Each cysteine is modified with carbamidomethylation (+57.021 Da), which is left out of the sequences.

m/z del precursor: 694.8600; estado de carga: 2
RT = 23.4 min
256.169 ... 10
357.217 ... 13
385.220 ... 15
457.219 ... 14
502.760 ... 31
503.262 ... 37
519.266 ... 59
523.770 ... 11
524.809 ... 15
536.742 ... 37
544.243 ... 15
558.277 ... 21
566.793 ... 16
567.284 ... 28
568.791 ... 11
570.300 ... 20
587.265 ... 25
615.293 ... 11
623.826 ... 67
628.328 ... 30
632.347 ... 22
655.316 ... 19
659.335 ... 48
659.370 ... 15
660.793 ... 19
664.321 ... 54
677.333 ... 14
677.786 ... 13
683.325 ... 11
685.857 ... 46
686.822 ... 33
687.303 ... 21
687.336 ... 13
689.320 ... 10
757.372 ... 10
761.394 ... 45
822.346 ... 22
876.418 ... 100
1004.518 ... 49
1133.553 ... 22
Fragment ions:
519.266	y4
632.347	y5 +I
761.394	y6 +E
876.418	y7 +D
1004.518	y8 +K
502.760	y8++
1133.553	y9 +E
567.284	y9++
623.826	y10++ +L
659.335	y11++ +A
256.169	b3 +AAL
628.328	b6 +EKD
757.372	b7 +E
558.277	y9-H2O++
685.857	p-H2O++
503.262	y8++ isotope
Putative peptide: AALEKDEIAWSR
Assignment confidence: high, 99%
Modifications: none
Monoisotopic mass: 1387.7096 Da
Explained intensity: 58%
Protein: Small ribosomal subunit biogenesis GTPase RsgA (rsgA, A0AAC9D031)
Neutral mass: 1387.705 Da

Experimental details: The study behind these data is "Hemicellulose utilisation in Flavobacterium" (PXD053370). Species of origin: Flavobacterium sp. F52. Sample details: strain: DSM2064 (UW101); material: whole cells; medium: minimal A medium with xyloglucan. The sample was digested using trypsin. Instrument for these spectra: Orbitrap Fusion.